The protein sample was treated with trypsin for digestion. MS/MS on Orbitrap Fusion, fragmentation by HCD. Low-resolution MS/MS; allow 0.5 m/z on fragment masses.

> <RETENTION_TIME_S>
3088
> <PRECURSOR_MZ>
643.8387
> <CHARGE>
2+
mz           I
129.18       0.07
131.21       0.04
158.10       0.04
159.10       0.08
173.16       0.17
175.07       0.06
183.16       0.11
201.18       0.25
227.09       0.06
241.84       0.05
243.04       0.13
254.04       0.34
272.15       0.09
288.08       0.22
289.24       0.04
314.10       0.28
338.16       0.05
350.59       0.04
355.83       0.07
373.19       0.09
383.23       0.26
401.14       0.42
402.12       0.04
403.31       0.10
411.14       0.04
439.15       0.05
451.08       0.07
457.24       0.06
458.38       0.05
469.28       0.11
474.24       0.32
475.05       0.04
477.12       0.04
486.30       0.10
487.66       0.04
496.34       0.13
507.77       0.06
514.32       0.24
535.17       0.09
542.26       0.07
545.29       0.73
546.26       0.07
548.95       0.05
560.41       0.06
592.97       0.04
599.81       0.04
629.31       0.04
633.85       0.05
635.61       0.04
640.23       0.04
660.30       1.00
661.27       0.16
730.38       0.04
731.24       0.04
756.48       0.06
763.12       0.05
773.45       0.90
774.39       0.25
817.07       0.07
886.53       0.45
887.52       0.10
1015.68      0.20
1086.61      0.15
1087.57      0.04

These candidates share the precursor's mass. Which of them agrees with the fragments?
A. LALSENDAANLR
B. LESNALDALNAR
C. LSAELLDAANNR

Option C, LSAELLDAANNR. Number of matched b and y ions: 5 for A, 2 for B and 15 for C.

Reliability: almost certain
Marked peaks:
- 175.07: y_1+
- 289.24: y_2+
- 403.31: y_3+
- 474.24: y_4+
- 545.29: y_5+
- 660.30: y_6+
- 773.45: y_7+
- 886.53: y_8+
- 1015.68: y_9+
- 1086.61: y_10+
- 201.18: b_2+
- 401.14: b_4+
- 514.32: b_5+
- 158.10: y_1-NH3+
- 457.24: y_4-NH3+
- 756.48: y_7-NH3+
- 183.16: b_2-H2O+
- 254.04: b_3-H2O+
- 383.23: b_4-H2O+
- 496.34: b_5-H2O+
- 173.16: a_2+
- 373.19: a_4+
- 486.30: a_5+
- 272.15: b_3+ or y_2-NH3+
- 402.12: b_4+ M+1
- 475.05: y_4+ M+1
- 546.26: y_5+ M+1
- 661.27: y_6+ M+1
- 774.39: y_7+ M+1
- 887.52: y_8+ M+1
- 1087.57: y_10+ M+1